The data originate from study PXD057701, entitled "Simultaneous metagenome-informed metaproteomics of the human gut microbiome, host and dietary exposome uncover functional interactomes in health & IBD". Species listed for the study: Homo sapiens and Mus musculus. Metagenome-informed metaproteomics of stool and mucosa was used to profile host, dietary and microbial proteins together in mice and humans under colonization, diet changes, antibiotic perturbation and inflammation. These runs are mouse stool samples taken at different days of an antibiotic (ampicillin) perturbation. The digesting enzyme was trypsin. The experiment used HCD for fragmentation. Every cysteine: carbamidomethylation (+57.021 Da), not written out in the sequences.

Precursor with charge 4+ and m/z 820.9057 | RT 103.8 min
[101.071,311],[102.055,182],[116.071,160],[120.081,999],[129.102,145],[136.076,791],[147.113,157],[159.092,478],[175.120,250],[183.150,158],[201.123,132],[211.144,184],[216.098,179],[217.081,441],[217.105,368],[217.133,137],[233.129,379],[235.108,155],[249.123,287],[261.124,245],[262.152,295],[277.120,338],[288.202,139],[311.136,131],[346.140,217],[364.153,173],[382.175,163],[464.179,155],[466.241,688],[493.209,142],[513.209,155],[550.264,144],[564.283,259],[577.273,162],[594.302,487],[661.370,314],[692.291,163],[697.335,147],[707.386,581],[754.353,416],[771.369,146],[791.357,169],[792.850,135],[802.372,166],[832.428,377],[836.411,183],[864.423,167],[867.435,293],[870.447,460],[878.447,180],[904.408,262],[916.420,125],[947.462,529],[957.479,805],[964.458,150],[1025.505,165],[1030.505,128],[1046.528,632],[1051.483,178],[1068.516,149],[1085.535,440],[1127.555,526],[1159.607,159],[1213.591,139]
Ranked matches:
* LDPSDAM[Oxidation]FVDVIHTDSAPIIPYLGFGMSQK 90%
PTMs: oxidation on M7
Chemical formula: C148H226N34O46S2
Monoisotopic mass: 3279.5832 Da
Precursor error: +3.2 ppm
Share of listed intensity explained: 26%
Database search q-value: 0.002
Source protein: Pancreatic lipase-related protein 2 (Pnliprp2, P17892)
Protein positions: 223-252
Observed mass: 3279.594 Da
Order not fixed by the main ion series: L1-P18, G26-Q29
Assignments: 101.071 (imm(Q)); 120.081 (imm(F)); 129.102 (y1-H2O); 136.076 (imm(Y)); 147.113 (y1); 201.123 (a2); 550.264 (y5); 564.283 (y10^2); 697.335 (y6); 754.353 (y7); 867.435 (y8); 964.458 (b18^2); 1030.505 (y9); 1068.516 (b20-H2O^2); 1127.555 (y10)
Likely also present: FESFFLSSTEAQQSYLQGFSR (3+, m/z 820.39): 175.120 (y1); 262.152 (y2); 277.120 (b2); 364.153 (b3); 466.241 (y4); 594.302 (y5); 707.386 (y6); 771.369 (b6); 870.447 (y7); 957.479 (y8); 1085.535 (y9); 1213.591 (y10)